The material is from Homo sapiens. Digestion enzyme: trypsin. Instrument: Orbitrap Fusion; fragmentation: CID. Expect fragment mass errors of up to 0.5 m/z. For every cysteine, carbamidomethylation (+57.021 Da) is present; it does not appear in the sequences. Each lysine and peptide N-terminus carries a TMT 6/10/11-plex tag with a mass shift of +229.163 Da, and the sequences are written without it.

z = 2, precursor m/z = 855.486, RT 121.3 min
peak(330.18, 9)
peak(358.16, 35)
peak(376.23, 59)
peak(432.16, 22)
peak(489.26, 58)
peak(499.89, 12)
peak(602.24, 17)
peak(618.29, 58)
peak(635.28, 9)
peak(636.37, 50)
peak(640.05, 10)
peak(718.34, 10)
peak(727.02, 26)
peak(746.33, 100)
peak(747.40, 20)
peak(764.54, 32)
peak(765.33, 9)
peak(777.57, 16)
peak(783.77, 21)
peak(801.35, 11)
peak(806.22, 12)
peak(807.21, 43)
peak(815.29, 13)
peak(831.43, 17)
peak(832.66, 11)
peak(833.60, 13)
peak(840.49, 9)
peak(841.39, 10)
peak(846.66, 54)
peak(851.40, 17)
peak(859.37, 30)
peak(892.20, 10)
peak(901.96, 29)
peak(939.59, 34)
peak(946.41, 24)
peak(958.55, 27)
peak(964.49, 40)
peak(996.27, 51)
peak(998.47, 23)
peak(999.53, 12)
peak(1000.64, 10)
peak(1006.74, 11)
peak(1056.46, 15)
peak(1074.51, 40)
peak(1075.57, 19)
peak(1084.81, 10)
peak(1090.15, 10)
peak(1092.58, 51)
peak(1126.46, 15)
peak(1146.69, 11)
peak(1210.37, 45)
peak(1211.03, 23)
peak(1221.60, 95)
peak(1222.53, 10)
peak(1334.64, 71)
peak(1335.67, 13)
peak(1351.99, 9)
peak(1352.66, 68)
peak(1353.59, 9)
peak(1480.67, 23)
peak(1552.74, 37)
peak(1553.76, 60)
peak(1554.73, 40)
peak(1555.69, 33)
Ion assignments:
m/z 376.23: y1
m/z 636.37: y3
m/z 764.54: y4
m/z 851.40: y5
m/z 964.49: y6
m/z 1092.58: y7
m/z 1221.60: y8
m/z 1352.66: y9
m/z 358.16: b1
m/z 618.29: b3
m/z 746.33: b4
m/z 859.37: b5
m/z 946.41: b6
m/z 1074.51: b7
m/z 1334.64: b9
m/z 841.39: b5-H2O
m/z 1056.46: b7-H2O
m/z 330.18: a1
m/z 718.34: a4
m/z 831.43: a5
m/z 489.26: y2 or b2
m/z 846.66: parent-H2O 2+
m/z 1222.53: y8 isotope
m/z 1353.59: y9 isotope
Best hit: QMEQISQFLK - 99%
Modifications: only the fixed ones
Theoretical neutral mass: 1708.9588 Da
Intensity explained: 54%
Cleavages seen: 8 of 9